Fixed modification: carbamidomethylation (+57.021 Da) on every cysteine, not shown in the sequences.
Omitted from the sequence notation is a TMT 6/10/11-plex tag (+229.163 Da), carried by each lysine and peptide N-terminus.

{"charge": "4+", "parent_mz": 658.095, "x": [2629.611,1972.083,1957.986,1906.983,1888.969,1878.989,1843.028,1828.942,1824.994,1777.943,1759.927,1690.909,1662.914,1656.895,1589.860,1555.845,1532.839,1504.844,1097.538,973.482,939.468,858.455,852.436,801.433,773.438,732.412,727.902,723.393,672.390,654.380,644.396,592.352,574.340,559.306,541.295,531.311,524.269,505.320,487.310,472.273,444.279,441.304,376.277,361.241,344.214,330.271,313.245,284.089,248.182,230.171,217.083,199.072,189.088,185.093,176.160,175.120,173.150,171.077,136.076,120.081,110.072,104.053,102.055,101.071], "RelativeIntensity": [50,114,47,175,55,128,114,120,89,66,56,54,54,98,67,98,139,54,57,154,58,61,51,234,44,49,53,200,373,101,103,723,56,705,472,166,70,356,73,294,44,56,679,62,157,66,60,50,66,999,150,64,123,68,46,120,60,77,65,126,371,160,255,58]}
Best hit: NQSLEGDTTKGTSEMSEK (prob. 99%)
Chemical formula: C100[13C]12H188N25[15N]3O41S; Theoretical neutral mass: 2628.3521 Da; Share of listed intensity explained: 83%; Cleavages seen: 17 of 17; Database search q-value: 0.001; Protein: DNA mismatch repair protein Mlh1 (MLH1, P40692); Position in protein: 444-461; Neutral mass: 2628.351 Da; Order not shown by the fragments: none
What each peak is: 230.171 whole tag, 592.352 y3, 559.306 b3, 376.277 y1, 541.295 b3-H2O, 672.390 b4, 505.320 y2, 472.273 b2, 102.055 imm(E), 801.433 b5, 723.393 y4, 1906.983 b14, 531.311 a3, 104.053 imm(M), 344.214 b1, 973.482 b7, 217.083 internal DT, 1532.839 b10, 1878.989 a14, 189.088 internal TS, 1828.942 y13, 644.396 a4, 654.380 b4-H2O, 1656.895 y11, 1555.845 y10, 171.077 internal TS-H2O, 487.310 y2-H2O, 1589.860 b11, 1777.943 b13, 199.072 internal DT-H2O, 858.455 b6, 101.071 imm(Q), 939.468 y6, 1097.538 y8, 574.340 y3-H2O, 1759.927 b13-H2O, 1888.969 b14-H2O, 1690.909 b12, 1662.914 a12, 1504.844 a10, 727.902 y9++, 852.436 y5, 1957.986 y14, 444.279 a2, 773.438 a5

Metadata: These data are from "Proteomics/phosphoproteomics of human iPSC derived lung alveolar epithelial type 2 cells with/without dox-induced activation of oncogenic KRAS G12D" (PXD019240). Species: Homo sapiens. Proteins were subjected to digestion with trypsin. Instrument: Q Exactive HF-X. Charge deconvolution was applied to those fragments whose charge was readable.